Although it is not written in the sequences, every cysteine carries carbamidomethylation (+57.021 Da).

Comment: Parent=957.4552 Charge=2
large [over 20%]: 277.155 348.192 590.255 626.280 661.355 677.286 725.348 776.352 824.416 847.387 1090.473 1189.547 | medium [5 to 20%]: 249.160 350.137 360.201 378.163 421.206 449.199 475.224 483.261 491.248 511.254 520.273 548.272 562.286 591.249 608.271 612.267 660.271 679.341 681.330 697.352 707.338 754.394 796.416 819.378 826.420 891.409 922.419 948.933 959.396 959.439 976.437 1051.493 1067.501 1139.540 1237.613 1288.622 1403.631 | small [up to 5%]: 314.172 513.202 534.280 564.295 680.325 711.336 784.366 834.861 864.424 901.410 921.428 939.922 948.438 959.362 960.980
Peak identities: 249.16 a2 | 277.16 b2 | 314.17 DVV internal | 348.19 b3 | 350.14 AYD internal | 360.20 y3 | 378.16 YDV internal | 449.20 AYDV internal | 475.22 y4 | 483.26 a4 | 511.25 b4 | 590.26 y5 | 608.27 b5-H2O | 626.28 b5 | 660.27 y6-NH3 | 677.29 y6 | 697.35 a6 | 707.34 b6-H2O | 725.35 b6 | 776.35 y7 | 819.38 y15²⁺ | 824.42 b7 | 847.39 y8 | 921.43 b8-NH3 | 948.44 prec-H2O²⁺ | 948.93 prec-NH3²⁺ | 959.40 y9-NH3 | 976.44 y9 | 1067.50 b9 | 1090.47 y10 | 1189.55 y11 | 1237.61 b11 | 1288.62 y12 | 1403.63 y13
Best match: LYAYDVVNEAVSDDANR
P(correct): 0.99
Mods: none
Formula: C82H124N22O31
Theoretical neutral mass: 1912.8803 Da
Share of listed intensity explained: 78%
Cleavages seen: 13 of 16
Protein: Beta-xylanase (Cthe_0912, A3DDW7)
Location: 329-345
Precursor neutral mass: 1912.896 Da

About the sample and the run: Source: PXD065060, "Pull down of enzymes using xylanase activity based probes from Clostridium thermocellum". Sampled organism(s): Acetivibrio thermocellus DSM 2360. Secretome incubated with biotin probe, acetone precipitation, streptavidin magnetic bead capture, on-bead trypsin digestion in TEAB, EvoTip, timsTOF HT LC-MS/MS. Conditions of this sample: strain: DSM 2360; material: secretome; medium: MTC medium with cellobiose. Peptides were generated by digestion with trypsin. The mass spectrometer used for acquisition was timsTOF HT.